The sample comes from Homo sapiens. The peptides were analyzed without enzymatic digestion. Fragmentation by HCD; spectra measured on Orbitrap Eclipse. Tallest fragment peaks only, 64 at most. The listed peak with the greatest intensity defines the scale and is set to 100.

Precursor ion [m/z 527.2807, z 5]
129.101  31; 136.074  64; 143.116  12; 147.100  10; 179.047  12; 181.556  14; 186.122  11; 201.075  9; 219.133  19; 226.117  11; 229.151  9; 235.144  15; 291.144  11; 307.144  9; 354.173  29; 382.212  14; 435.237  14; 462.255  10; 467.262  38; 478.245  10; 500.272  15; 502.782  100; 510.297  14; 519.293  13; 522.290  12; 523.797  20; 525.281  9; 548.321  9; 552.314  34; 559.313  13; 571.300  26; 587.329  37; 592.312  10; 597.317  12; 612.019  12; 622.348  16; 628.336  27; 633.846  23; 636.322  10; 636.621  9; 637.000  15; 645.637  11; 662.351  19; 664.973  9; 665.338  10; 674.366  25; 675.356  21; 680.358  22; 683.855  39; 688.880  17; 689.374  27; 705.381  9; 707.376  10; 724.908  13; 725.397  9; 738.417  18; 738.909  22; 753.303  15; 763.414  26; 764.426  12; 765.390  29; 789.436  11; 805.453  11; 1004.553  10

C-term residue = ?
C = cysteine.

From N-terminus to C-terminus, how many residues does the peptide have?
23 residues long.

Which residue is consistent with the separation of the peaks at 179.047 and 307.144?
Observed 128.097, residue mass 128.095, matched to lysine (K).

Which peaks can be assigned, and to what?
179.05 y1; 307.14 y2; 435.24 y3; 548.32 y4; 763.41 y6; 382.21 y6++; 467.26 y8++; 1004.55 y9; 502.78 y9++; 552.31 y10++; 633.85 y11++; 186.12 b2; 571.30 b10++; 683.86 b12++; 765.39 b13++; 688.88 y12-H2O++; 226.12 internal PQ; 136.07 immonium Y

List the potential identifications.
GKTTYEKYLGPQYVAGITNLKKC(+57.02)
Est. probability: 99%